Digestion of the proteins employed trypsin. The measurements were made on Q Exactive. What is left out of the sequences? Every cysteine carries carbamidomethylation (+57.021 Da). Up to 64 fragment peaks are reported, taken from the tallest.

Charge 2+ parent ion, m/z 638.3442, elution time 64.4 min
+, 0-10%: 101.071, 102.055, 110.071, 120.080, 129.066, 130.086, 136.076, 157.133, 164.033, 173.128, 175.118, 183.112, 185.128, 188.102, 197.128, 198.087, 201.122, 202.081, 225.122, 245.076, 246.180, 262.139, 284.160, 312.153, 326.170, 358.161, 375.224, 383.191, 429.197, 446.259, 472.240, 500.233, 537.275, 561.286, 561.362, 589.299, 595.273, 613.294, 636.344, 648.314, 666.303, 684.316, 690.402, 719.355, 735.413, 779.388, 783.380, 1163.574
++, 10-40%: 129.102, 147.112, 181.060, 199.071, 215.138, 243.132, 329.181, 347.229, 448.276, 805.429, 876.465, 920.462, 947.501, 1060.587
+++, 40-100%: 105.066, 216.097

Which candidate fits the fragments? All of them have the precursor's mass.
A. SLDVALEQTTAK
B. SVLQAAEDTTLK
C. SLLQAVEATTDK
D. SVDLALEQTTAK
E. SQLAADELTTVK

Choice E, SQLAADELTTVK. Tally of matched b and y ions: 2 for A, 1 for B, 3 for C, 1 for D and 12 for E.

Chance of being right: 0.99
What each peak is:
- 101.071: Imm-Q
- 102.055: Imm-E
- 129.102: y1-H2O
- 130.086: y1-NH3
- 147.112: y1
- 157.133: int. LA-CO
- 173.128: int. TV-CO
- 183.112: int. TV-H2O
- 185.128: int. LA
- 188.102: a2
- 197.128: int. LT-H2O
- 198.087: b2-H2O
- 199.071: b2-NH3
- 201.122: int. TV
- 215.138: int. LT
- 216.097: b2
- 225.122: int. EL-H2O
- 243.132: int. EL
- 245.076: int. DE
- 246.180: y2
- 312.153: b3-NH3
- 329.181: b3
- 347.229: y3
- 358.161: int. DEL
- 383.191: b4-NH3
- 429.197: int. ADEL
- 448.276: y4
- 561.362: y5
- 690.402: y6
- 805.429: y7
- 876.465: y8
- 947.501: y9
- 1060.587: y10